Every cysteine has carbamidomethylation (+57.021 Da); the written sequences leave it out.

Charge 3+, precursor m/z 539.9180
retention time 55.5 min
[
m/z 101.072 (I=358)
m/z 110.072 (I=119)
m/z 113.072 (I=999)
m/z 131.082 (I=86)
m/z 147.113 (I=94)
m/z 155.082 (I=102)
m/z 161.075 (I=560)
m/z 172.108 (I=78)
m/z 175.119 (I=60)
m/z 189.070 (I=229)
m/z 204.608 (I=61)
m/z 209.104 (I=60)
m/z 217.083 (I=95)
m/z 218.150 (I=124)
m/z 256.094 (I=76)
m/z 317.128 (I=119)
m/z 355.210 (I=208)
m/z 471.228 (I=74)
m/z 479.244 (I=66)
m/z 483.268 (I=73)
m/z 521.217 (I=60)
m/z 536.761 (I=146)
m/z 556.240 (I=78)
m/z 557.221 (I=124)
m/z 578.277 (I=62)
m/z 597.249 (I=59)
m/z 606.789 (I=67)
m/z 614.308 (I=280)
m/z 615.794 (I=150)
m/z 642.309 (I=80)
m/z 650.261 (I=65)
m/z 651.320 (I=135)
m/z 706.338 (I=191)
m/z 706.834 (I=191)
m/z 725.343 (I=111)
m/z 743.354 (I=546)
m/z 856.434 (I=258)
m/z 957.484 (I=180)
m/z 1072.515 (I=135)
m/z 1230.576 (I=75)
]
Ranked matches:
#1 GMQAGTDTLEMQHAK (prob. 99%)
PTMs: none | Molecular formula: C65H108N20O24S2 | Mass error: +2.2 ppm | Protein match: Nebulette (NEBL, O76041) | Position in protein: 461-475 | Protein's organism: Homo sapiens | Measured neutral mass: 1616.732 Da | Stretches of unproven order: G1-M2, G5-T6
Peak identities:
mz,ion
147.113,y1+
218.150,y2+
355.210,y3+
483.268,y4+
614.308,y5+
743.354,y6+
856.434,y7+
957.484,y8+
479.244,y8++
1072.515,y9+
536.761,y9++
1230.576,y11+
615.794,y11++
651.320,y12++
189.070,b2+
317.128,b3+
725.343,y6-H2O+
578.277,y10-H2O++
606.789,y11-H2O++
642.309,y12-H2O++
706.338,y13-H2O++
706.834,y13-NH3++
161.075,a2+
209.104,int HA
217.083,int TD
101.072,Imm-Q
110.072,Imm-H

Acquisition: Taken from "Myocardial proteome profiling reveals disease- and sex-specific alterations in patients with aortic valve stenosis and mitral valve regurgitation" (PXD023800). This sample is of Homo sapiens origin. Sample details: run type: pooled QC; method: Q Exactive HF-X, label-free data-dependent acquisition, unfractionated. Digest: trypsin. Fragmentation by HCD.